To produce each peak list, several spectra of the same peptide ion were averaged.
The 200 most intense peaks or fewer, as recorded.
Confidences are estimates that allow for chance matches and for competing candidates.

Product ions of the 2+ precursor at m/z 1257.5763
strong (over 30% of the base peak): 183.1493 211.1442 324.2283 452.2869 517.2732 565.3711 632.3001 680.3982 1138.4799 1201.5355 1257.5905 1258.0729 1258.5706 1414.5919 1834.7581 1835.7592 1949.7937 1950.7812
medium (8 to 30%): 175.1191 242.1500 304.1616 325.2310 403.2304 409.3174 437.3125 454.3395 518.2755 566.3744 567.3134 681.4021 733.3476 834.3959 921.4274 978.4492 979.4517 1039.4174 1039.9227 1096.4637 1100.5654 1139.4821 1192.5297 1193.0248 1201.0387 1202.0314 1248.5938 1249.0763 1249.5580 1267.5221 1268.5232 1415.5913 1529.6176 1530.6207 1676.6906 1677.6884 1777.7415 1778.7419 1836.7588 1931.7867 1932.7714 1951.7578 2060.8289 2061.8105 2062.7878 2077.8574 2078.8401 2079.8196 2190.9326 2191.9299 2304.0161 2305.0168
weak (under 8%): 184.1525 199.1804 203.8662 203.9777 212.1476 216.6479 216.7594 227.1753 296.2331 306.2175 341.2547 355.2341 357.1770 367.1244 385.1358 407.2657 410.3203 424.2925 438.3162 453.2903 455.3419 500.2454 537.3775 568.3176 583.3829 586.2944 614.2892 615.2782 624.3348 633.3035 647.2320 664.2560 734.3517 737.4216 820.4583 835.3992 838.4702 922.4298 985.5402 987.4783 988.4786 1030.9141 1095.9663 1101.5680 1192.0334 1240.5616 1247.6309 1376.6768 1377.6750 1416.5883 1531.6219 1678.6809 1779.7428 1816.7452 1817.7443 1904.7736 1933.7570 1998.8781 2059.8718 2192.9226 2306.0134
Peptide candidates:
1. IPLLQN[Deamidated]GTFDFEC[Carbamidomethyl]GSTTN[Deamidated]NVER 98%
Elemental formula: C107H164N28O40S
Source protein: Glutamate/aspartate import solute-binding protein (gltI, P37902)
Residues: 99-120
Annotation: 175.1191: y1, 304.1616: y2, 403.2304: y3, 517.2732: y4, 632.3001: y5, 733.3476: y6, 834.3959: y7, 921.4274: y8, 978.4492: y9, 1138.4799: y10, 1267.5221: y11, 1414.5919: y12, 1529.6176: y13, 1676.6906: y14, 1777.7415: y15, 1834.7581: y16, 1949.7937: y17, 2077.8574: y18, 1039.4174: y18 2+, 2190.9326: y19, 1095.9663: y19 2+, 2304.0161: y20, 1201.0387: y21 2+, 211.1442: b2, 324.2283: b3, 437.3125: b4, 565.3711: b5, 680.3982: b6, 737.4216: b7, 838.4702: b8, 985.5402: b9, 1100.5654: b10, 1247.6309: b11, 1376.6768: b12, 500.2454: y4-NH3, 614.2892: y5-H2O, 615.2782: y5-NH3, 1816.7452: y16-H2O, 1931.7867: y17-H2O, 1932.7714: y17-NH3, 2060.8289: y18-NH3, 1030.9141: y18-NH3 2+, 1192.0334: y21-H2O 2+, 1192.5297: y21-NH3 2+, 306.2175: b3-H2O, 820.4583: b8-H2O, 183.1493: a2, 296.2331: a3, 409.3174: a4, 537.3775: a5, 1257.5905: prec 2+, 199.1804: LL-CO internal, 227.1753: LL internal, 242.1500: LQ internal, 355.2341: LLQ internal, 357.1770: LQN[Deamidated] internal, 452.2869: PLLQ internal, 567.3134: PLLQN[Deamidated] internal, 624.3348: PLLQN[Deamidated]G internal, 184.1525: a2 iso1, 212.1476: b2 iso1, 325.2310: b3 iso1, 410.3203: a4 iso1, 438.3162: b4 iso1, 453.2903: PLLQ internal iso1, 518.2755: y4 iso1, 566.3744: b5 iso1, 568.3176: PLLQN[Deamidated] internal iso1, 633.3035: y5 iso1, 681.4021: b6 iso1, 734.3517: y6 iso1, 835.3992: y7 iso1, 922.4298: y8 iso1, 979.4517: y9 iso1, 1039.9227: y18 2+ iso1, 1096.4637: y19 2+ iso1, 1101.5680: b10 iso1, 1139.4821: y10 iso1, 1193.0248: y21-NH3 2+ iso1, 1201.5355: y21 2+ iso1, 1202.0314: y21 2+ iso2, 1258.0729: prec 2+ iso1, 1258.5706: prec 2+ iso2, 1268.5232: y11 iso1, 1377.6750: b12 iso1, 1415.5913: y12 iso1, 1416.5883: y12 iso2, 1530.6207: y13 iso1, 1531.6219: y13 iso2, 1677.6884: y14 iso1, 1678.6809: y14 iso2, 1778.7419: y15 iso1, 1779.7428: y15 iso2, 1817.7443: y16-H2O iso1, 1835.7592: y16 iso1, 1836.7588: y16 iso2, 1933.7570: y17-NH3 iso1, 1950.7812: y17 iso1, 1951.7578: y17 iso2, 2061.8105: y18-NH3 iso1, 2062.7878: y18-NH3 iso2, 2078.8401: y18 iso1, 2079.8196: y18 iso2, 2191.9299: y19 iso1, 2192.9226: y19 iso2, 2305.0168: y20 iso1, 2306.0134: y20 iso2

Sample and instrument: The sample under study is from Escherichia coli. Fragmentation method: HCD.